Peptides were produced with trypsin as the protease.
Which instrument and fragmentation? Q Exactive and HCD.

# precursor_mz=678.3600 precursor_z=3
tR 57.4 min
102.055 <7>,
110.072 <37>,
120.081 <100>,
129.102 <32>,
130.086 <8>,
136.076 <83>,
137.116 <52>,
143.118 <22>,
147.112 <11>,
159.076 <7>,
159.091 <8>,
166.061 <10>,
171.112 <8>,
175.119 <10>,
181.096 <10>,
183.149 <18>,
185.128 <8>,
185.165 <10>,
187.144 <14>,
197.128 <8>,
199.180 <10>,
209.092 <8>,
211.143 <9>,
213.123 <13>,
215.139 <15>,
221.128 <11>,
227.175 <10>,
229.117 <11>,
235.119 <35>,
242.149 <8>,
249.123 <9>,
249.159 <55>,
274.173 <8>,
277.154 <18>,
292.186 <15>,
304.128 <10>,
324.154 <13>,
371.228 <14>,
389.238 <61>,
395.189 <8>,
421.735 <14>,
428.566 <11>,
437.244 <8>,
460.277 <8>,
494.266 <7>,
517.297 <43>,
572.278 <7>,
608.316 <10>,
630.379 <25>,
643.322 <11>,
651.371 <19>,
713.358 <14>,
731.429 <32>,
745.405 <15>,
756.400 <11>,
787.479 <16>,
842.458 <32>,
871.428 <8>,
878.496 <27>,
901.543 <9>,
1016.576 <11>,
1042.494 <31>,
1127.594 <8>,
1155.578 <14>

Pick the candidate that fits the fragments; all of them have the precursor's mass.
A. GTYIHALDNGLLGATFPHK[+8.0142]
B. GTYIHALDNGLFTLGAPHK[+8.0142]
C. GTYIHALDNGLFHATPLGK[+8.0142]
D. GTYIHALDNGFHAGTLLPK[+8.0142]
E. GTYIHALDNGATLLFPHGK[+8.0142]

Answer: B, GTYIHALDNGLFTLGAPHK[+8.0142]. The b and y ions that match come to 10 for A, 14 for B, 9 for C, 6 for D and 6 for E.

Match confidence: 99%
Ion assignments:
- immonium F, 120.081
- immonium Y, 136.076
- y3, 389.238
- int. YI-CO, 249.159
- y1-H2O, 137.116
- y5, 517.297
- immonium H, 110.072
- int. PH, 235.119
- y7, 731.429
- b10, 1042.494
- y8, 878.496
- y6, 630.379
- int. GL-CO, 143.118
- int. YI, 277.154
- int. TL, 215.139
- y2, 292.186
- y3-H2O, 371.228
- int. TL-CO, 187.144
- b11, 1155.578
- b7, 756.400
- int. FT-CO, 221.128
- int. LD, 229.117
- b6, 643.322
- b3-H2O, 304.128
- int. FT, 249.123
- int. TL-H2O, 197.128
- y2-H2O, 274.173
- int. GL, 171.112
- b8, 871.428
- int. LGA, 242.149
- int. AL, 185.128
- y4, 460.277
- b5, 572.278
- b2, 159.076